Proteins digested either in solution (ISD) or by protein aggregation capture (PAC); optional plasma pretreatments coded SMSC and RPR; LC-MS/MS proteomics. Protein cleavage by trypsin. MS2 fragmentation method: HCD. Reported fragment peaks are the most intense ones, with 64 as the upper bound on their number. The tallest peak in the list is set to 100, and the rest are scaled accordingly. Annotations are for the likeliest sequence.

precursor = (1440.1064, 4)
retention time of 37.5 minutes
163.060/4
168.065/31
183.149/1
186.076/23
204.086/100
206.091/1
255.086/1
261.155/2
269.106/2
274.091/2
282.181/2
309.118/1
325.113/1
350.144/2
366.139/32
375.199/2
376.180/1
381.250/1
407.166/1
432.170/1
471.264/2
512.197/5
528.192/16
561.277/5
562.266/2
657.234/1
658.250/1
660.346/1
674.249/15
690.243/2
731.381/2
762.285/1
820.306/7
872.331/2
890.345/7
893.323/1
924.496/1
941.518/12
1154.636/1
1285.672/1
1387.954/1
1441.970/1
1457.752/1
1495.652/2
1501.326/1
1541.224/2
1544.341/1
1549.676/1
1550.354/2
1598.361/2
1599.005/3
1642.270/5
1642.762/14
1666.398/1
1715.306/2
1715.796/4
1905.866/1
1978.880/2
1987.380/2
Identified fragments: 168.07 (ox HexNAc-2H2O); 186.08 (ox HexNAc-H2O); 204.09 (ox HexNAc); 261.16 (y3); 269.11 (b2); 282.18 (internal PIA); 366.14 (ox HexHexNAc); 375.20 (y4); 381.25 (internal VPIA); 432.17 (b3); 471.26 (y9²⁺); 528.19 (ox Hex2HexNAc); 561.28 (y5); 660.35 (y6); 731.38 (y7); 762.29 (b6); 872.33 (b7-H2O); 890.35 (b7); 924.50 (y9-NH3); 941.52 (y9); 1154.64 (y11); 1285.67 (y12); 1457.75 (y14); 1642.27 (Y1²⁺); 1642.76 (Y1²⁺ 13C); 1905.87 (Y4²⁺)
Top candidate: MHYDQSQPPYYNVTAMNVPIAVWNGGK, glycosylated (about 2677 Da of glycan, composition uncertain) (high)
Measured neutral mass: 5756.396 Da